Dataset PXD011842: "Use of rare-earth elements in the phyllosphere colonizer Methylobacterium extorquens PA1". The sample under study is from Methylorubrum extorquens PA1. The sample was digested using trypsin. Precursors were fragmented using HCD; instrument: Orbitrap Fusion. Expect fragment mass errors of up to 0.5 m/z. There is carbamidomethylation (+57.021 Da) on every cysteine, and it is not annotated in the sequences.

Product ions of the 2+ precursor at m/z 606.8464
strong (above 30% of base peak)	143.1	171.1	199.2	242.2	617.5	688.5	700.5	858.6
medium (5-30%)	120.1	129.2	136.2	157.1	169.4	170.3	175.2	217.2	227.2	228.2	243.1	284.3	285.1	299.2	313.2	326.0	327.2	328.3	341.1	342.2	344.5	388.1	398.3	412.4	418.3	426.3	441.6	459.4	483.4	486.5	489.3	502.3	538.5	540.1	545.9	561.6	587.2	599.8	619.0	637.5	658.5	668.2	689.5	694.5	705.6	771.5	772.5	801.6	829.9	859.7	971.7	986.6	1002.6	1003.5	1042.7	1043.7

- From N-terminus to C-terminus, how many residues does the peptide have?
  12 residues.

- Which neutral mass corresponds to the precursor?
  1211.678 Da [(m/z − 1.00728) × 2].

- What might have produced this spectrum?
  1) AVALGLAQAGWR: 0.99

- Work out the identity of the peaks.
  143.1 is a2+; 171.1 is b2+; 175.2 is y1+; 242.2 is b3+; 412.4 is b5+; 418.3 is y3+; 486.5 is y9++; 489.3 is y4+; 617.5 is y5+; 688.5 is y6+; 689.5 is y6+ isotope; 801.6 is y7+; 858.6 is y8+; 859.7 is y8+ isotope; 971.7 is y9+; 1042.7 is y10+; 1043.7 is y10+ isotope

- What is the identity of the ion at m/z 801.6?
  Ion: y7+. m/z: 801.6. Corresponds to the last 7 residues (LAQAGWR), charge 1+.